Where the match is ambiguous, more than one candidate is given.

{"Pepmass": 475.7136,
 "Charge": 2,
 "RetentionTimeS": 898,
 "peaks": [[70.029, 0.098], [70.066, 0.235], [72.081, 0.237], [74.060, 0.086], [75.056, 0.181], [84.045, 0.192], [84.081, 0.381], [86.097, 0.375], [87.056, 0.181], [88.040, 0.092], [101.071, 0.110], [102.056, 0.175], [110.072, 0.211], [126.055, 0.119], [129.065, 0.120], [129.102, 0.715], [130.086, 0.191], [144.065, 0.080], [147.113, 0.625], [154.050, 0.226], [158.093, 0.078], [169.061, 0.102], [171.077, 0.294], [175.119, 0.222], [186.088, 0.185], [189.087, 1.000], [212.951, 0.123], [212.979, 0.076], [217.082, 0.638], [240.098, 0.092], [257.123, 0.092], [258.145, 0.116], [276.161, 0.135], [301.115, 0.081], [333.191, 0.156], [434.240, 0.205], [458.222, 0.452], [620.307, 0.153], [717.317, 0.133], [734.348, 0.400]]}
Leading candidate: SENGETWK
Confidence in the match: 0.99
PTMs: none | Elemental formula: C40H59N11O16 | Mass error: -1.6 ppm | Matched intensity: 57% | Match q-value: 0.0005 | Protein: Ankyrin 3 (ANK3, A0AAA9RXF1) | Protein positions: 1082-1089 | Protein's organism: Bos taurus | Precursor neutral mass: 949.413 Da
Annotation:
- 74.060: T immonium
- 84.045: E-H2O immonium
- 84.081: K-NH3 immonium
- 87.056: N immonium
- 102.056: E immonium
- 129.102: y1-H2O
- 130.086: y1-NH3
- 147.113: y1
- 189.087: a2
- 217.082: b2
- 301.115: int ENG
- 333.191: y2
- 434.240: y3
- 620.307: y5
- 717.317: y6-NH3
- 734.348: y6

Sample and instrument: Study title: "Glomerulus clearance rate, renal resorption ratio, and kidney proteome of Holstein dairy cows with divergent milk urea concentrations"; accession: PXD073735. Organism(s): Bos taurus. Conditions of this sample: strain: German Holstein; material: kidney cortex and medulla; medium: total mixed ration, 15% crude protein. Proteins were cut into peptides with trypsin. The experiment used Q Exactive HF as its mass spectrometer.